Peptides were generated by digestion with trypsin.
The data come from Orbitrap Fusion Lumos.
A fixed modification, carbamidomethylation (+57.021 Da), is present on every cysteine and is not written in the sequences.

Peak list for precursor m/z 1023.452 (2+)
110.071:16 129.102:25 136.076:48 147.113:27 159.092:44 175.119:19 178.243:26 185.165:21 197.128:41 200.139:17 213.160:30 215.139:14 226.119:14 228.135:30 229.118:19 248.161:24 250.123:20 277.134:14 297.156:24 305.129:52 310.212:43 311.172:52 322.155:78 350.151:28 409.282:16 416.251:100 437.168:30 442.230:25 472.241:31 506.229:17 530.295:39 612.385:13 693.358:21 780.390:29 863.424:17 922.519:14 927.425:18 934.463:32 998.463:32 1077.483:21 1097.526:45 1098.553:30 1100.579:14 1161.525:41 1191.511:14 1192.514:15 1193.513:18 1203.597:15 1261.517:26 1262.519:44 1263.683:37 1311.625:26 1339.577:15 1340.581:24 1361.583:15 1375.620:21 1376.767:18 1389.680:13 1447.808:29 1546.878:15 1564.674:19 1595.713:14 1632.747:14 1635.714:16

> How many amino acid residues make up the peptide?
Its length is 17 residues.

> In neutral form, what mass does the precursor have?
Evaluating 2 × (m/z − 1.00728) gives 2044.889 Da.

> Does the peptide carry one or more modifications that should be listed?
Yes, the peptide carries oxidation on M10.

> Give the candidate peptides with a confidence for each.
{"WYTGYDVYAM[Oxidation]SYNPATK": "99%"}

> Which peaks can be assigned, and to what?
| m/z | ion |
|---|---|
| 129.102 | y1-H2O |
| 136.076 | imm. Y |
| 147.113 | y1 |
| 159.092 | imm. W |
| 248.161 | y2 |
| 322.155 | a2 |
| 350.151 | b2 |
| 416.251 | y4 |
| 437.168 | int. TGYD |
| 530.295 | y5 |
| 693.358 | y6 |
| 780.390 | y7 |
| 863.424 | y8-CH4SO |
| 927.425 | y8 |
| 934.463 | y9-CH4SO |
| 998.463 | y9 |
| 1097.526 | y10-CH4SO |
| 1161.525 | y10 |
| 1311.625 | y12-CH4SO |
| 1375.620 | y12 |
| 1595.713 | y14 |
| 1632.747 | y15-CH4SO |

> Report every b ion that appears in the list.
b2.

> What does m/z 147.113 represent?
m/z 147.113 = y1; the last residue (K), charge 1+.